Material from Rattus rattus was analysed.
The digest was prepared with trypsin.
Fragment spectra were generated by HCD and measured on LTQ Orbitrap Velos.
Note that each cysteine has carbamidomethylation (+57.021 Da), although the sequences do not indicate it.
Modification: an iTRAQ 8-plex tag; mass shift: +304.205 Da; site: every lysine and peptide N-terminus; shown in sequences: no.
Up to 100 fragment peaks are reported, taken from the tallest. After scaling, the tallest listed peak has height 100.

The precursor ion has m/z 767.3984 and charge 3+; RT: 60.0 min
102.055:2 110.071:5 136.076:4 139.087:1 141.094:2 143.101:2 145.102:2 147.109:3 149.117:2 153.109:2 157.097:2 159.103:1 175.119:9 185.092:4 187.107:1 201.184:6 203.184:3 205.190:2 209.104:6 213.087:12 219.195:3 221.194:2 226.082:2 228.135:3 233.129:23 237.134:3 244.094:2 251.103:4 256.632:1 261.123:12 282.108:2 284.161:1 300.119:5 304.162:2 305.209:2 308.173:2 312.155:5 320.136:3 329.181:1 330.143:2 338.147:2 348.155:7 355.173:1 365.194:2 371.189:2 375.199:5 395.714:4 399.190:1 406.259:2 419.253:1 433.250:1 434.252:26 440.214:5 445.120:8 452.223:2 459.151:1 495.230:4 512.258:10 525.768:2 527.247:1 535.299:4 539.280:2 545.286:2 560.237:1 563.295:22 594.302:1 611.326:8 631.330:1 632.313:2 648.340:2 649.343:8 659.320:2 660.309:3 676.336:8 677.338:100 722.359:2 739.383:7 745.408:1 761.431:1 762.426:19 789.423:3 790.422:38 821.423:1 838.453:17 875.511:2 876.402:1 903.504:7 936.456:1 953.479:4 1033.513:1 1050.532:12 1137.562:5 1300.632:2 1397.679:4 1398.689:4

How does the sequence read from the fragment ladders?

Precursor m/z = 767.3984, charge = 3+, neutral mass = 2299.173 Da.

y series read C-terminus first; origin at water plus a proton (19.018):
y1 175.119: +156.101 = R
y2 304.162: +129.043 = E
y3 375.199: +71.037 = A
y4 512.258: +137.059 = H
y5 611.326: +99.068 = V
y6 739.383: +128.057 = Q
y7 838.453: +99.070 = V
y8 953.479: +115.026 = D
y9 1050.532: +97.053 = P
y10 1137.562: +87.030 = S
y11 1300.632: +163.070 = Y
y12 1397.679: +97.047 = P
Gap from the last y ion to MH+: 902.50 = a stretch of undetermined residues

Beginning at a proton (1.007), read the b ions from the N-terminus:
b1 434.252: +433.245 = E with the terminal +304.21
b2 563.295: +129.043 = E
b3 677.338: +114.043 = N
b4 790.422: +113.084 = L/I
b5 903.504: +113.082 = L/I

The peptide matched here is EENLIPYSPDVQVHAER; its mass is calculated as 2299.175 Da. The masses do not tell L from I, so that choice is not read from the ladders.

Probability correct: 99%
What each peak is: 102.06 immonium E | 110.07 immonium H | 136.08 immonium Y | 157.10 SP-CO internal | 175.12 y1+ | 185.09 SP internal | 209.10 HA internal | 213.09 PD internal | 226.08 EN-H2O internal | 228.14 NL internal | 233.13 PY-CO internal | 237.13 VH internal | 244.09 EN internal | 251.10 YS internal | 256.63 y4++ | 261.12 PY internal | 282.11 SPD-H2O internal | 300.12 SPD internal | 304.16 y2+ | 305.21 cleaved tag | 308.17 VHA internal | 312.16 PDV internal | 320.14 HAE-H2O internal | 330.14 PYS-H2O internal | 338.15 HAE internal | 348.16 PYS internal | 365.19 QVH internal | 375.20 y3+ | 399.19 SPDV internal | 406.26 a1+ | 434.25 b1+ | 440.21 PDVQ internal | 495.23 y4-NH3+ | 512.26 y4+ | 525.77 y9++ | 535.30 a2+ | 539.28 PDVQV internal | 545.29 b2-H2O+ | 560.24 PYSPD internal | 563.30 b2+ | 594.30 y5-NH3+ | 611.33 y5+ | 649.34 a3+ | 660.31 b3-NH3+ | 676.34 PDVQVH internal | 677.34 b3+ | 722.36 y6-NH3+ | 739.38 y6+ | 762.43 a4+ | 790.42 b4+ | 821.42 y7-NH3+ | 838.45 y7+ | 875.51 a5+ | 903.50 b5+ | 936.46 y8-NH3+ | 953.48 y8+ | 1033.51 y9-NH3+ | 1050.53 y9+ | 1137.56 y10+ | 1300.63 y11+ | 1397.68 y12+ | 1398.69 y12+ isotope